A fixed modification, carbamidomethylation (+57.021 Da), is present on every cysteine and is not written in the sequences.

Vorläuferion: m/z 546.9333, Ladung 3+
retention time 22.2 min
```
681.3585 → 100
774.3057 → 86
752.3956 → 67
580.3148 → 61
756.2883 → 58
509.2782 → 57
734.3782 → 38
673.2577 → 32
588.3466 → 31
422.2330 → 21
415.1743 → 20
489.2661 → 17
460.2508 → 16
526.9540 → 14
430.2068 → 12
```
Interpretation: YNHEETIATASFAGK
Match probability: 99%
Mods: none; Formula: C72H107N19O25; Residues whose order the peaks leave open: Y1-H3, S11-K15
Labelled peaks:
509.2782,y5
580.3148,y6
681.3585,y7
752.3956,y8
415.1743,b3
673.2577,b5
774.3057,b6
734.3782,y8-H2O
756.2883,b6-H2O

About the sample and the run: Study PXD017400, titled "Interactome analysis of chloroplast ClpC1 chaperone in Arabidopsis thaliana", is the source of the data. The biological source of the sample is Arabidopsis thaliana. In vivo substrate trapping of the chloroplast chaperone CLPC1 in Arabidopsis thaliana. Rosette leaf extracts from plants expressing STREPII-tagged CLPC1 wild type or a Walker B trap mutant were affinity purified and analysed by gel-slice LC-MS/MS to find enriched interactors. The sample: material: rosette leaf, StrepTactin affinity eluate. Proteolysis was carried out with trypsin. Tandem mass spectra were obtained on Q Exactive.